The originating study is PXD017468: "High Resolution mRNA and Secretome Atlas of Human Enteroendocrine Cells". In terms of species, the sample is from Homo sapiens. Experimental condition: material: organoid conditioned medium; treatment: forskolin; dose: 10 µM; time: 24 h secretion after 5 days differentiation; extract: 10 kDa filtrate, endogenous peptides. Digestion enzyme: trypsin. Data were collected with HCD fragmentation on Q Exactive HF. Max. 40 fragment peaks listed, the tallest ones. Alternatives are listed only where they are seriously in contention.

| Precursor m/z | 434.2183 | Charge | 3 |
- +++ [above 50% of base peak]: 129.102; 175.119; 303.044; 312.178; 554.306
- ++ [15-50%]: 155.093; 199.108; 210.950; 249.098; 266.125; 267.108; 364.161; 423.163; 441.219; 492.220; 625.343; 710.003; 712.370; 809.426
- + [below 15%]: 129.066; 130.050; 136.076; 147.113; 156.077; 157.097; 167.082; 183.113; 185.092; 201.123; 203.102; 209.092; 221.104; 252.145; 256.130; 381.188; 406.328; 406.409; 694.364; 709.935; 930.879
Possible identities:
1. PEHQPSALEHR (confidence 0.99)
Mods: none | Molecular formula: C55H85N19O18 | Calculated mass: 1299.6320 Da | Precursor mass error: +0.8 ppm | Protein: Catalase (CAT, P00432) | Protein positions: 412-422 | Observed mass: 1299.633 Da | Residues the ladder does not order: P1-H3
Annotated peaks: 157.10 [PS-CO internal]; 167.08 [PS-H2O internal]; 175.12 [y1]; 185.09 [PS internal]; 199.11 [a2]; 209.09 [b2-H2O]; 249.10 [EH-H2O internal]; 256.13 [PSA internal]; 266.13 [HQ internal]; 267.11 [EH internal]; 312.18 [y2]; 364.16 [b3]; 441.22 [y3]; 492.22 [b4]; 554.31 [y4]; 625.34 [y5]; 694.36 [y6-H2O]; 712.37 [y6]; 809.43 [y7]